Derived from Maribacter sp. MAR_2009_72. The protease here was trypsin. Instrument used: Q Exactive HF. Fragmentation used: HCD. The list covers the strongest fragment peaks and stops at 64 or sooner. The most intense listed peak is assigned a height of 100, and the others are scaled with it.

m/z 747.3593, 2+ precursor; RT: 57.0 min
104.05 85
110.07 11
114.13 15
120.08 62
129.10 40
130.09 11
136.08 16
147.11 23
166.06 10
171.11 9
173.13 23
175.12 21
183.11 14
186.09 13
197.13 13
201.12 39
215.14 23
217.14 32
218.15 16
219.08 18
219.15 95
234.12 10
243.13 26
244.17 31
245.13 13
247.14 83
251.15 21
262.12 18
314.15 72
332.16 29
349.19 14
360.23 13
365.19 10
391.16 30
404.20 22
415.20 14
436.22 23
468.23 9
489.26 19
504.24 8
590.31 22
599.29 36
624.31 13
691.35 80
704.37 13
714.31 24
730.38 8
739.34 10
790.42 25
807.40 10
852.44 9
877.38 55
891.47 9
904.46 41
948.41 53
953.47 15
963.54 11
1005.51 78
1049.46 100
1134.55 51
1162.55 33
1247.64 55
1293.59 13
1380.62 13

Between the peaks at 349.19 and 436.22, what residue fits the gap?
The residue matching the gap of 87.03 is serine (S), residue mass 87.03.

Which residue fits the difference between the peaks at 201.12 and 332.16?
A difference of 131.04 is observed; it matches methionine (M), residue mass 131.04.

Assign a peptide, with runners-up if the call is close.
ISMLTAYDYSMAK (strong, 90%)

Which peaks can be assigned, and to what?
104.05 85 Imm-M
110.07 11 ?
114.13 15 ?
120.08 62 ?
129.10 40 y1-18
130.09 11 y1-17
136.08 16 Imm-Y
147.11 23 y1
166.06 10 ?
171.11 9 ?
173.13 23 a2
175.12 21 ?
183.11 14 b2-18
186.09 13 ?
197.13 13 ?
201.12 39 b2
215.14 23 ?
217.14 32 ?
218.15 16 y2
219.08 18 ?
219.15 95 ?
234.12 10 ?
243.13 26 ?
244.17 31 ?
245.13 13 ?
247.14 83 ?
251.15 21 ?
262.12 18 ?
314.15 72 b3-18
332.16 29 b3
349.19 14 y3
360.23 13 ?
365.19 10 ?
391.16 30 ?
404.20 22 ?
415.20 14 ?
436.22 23 y4
468.23 9 ?
489.26 19 ?
504.24 8 ?
590.31 22 ?
599.29 36 y5
624.31 13 ?
691.35 80 ?
704.37 13 ?
714.31 24 y6
730.38 8 ?
739.34 10 ?
790.42 25 ?
807.40 10 ?
852.44 9 ?
877.38 55 y7
891.47 9 ?
904.46 41 ?
948.41 53 y8
953.47 15 ?
963.54 11 ?
1005.51 78 ?
1049.46 100 y9
1134.55 51 ?
1162.55 33 y10
1247.64 55 ?
1293.59 13 y11
1380.62 13 y12

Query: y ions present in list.
y1, y2, y3, y4, y5, y6, y7, y8, y9, y10, y11 and y12.

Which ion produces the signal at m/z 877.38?
Identity of m/z 877.38: y7 - the last 7 residues (YDYSMAK), charge 1+.

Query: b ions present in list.
b2 and b3.